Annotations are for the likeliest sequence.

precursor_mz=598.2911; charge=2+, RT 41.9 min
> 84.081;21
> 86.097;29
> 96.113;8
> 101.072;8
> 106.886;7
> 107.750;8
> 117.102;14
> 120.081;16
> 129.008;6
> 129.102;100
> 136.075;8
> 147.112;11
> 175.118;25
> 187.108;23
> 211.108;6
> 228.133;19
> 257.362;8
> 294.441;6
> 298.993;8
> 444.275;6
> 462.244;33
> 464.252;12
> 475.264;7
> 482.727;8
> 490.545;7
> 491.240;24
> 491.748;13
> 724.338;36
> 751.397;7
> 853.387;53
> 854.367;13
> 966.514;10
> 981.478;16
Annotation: 175.118 (y1), 462.244 (y3), 724.338 (y5), 853.387 (y6), 981.478 (y7), 491.240 (y7^2), 482.727 (y7-17^2), 187.108 (a2), 84.081 (K-17 immonium), 120.081 (F immonium)
Proposed sequence: DVKEFDWTR
ID confidence: 0.99
Mods: none
Calculated mass: 1194.5669 Da
Matched intensity: 44%
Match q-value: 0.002
Precursor neutral mass: 1194.568 Da

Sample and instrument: The sample was prepared from Aspergillus brasiliensis CBS 101740. Sample conditions: strain: CBS 101740; material: conidia; treatment: untreated control; dose: 0 J/cm2. Digestion was done with trypsin. Instrument used: Q Exactive HF.